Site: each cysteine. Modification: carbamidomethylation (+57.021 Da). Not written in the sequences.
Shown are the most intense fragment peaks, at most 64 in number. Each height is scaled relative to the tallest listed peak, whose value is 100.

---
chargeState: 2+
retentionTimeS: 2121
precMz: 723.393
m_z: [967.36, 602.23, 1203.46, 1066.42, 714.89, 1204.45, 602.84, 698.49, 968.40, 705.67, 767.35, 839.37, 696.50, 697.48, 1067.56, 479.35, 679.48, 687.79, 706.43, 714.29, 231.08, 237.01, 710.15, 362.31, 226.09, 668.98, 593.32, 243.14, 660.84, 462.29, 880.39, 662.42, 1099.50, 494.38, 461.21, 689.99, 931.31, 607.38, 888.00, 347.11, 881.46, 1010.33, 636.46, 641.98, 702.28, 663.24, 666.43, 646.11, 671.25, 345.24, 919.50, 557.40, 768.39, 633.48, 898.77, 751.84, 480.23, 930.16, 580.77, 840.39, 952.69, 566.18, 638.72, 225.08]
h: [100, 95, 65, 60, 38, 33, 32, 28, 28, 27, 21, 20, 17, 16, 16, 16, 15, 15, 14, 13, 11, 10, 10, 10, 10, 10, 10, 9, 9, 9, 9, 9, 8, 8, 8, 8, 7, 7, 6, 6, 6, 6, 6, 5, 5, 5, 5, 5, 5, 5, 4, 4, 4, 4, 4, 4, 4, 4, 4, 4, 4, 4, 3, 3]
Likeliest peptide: NKHVSLCIFTAR
Confidence: 99%
Not ruled out: none
Modifications: only the fixed ones
Chemical formula: C63H104N20O17S
Theoretical neutral mass: 1444.7609 Da
Matched intensity: 65%
Backbone bonds with an ion: 9 of 11
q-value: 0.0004
Source protein: DNA dC->dU-editing enzyme APOBEC-3G (APOBEC3G, Q9HC16)
Position in protein: 302-313
Precursor neutral mass: 1444.771 Da
Assigned peaks: 347.11 y3 | 494.38 y4 | 607.38 y5 | 767.35 y6 | 880.39 y7 | 967.36 y8 | 1066.42 y9 | 1203.46 y10 | 602.23 y10^2+ | 666.43 y11^2+ | 243.14 b2 | 479.35 b4 | 566.18 b5 | 679.48 b6 | 839.37 b7 | 1099.50 b9 | 593.32 y10-18^2+ | 225.08 b2-18 | 226.09 b2-17 | 362.31 b3-18 | 461.21 b4-18 | 462.29 b4-17 | 662.42 b6-17 | 714.29 precursor-18^2+ | 480.23 b4 iso1 | 768.39 y6 iso1 | 840.39 b7 iso1 | 881.46 y7 iso1 | 968.40 y8 iso1 | 1067.56 y9 iso1 | 1204.45 y10 iso1

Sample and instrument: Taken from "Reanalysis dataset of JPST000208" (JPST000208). The sample comes from Homo sapiens. The sample: material: cultured cells; health: colorectal cancer; mixed cell lines: SW480 (non-metastatic) and SW620 (metastatic). The sample was digested using trypsin. Mass spectrometer: LTQ Orbitrap Velos. Fragment m/z values are accurate only to about 0.5.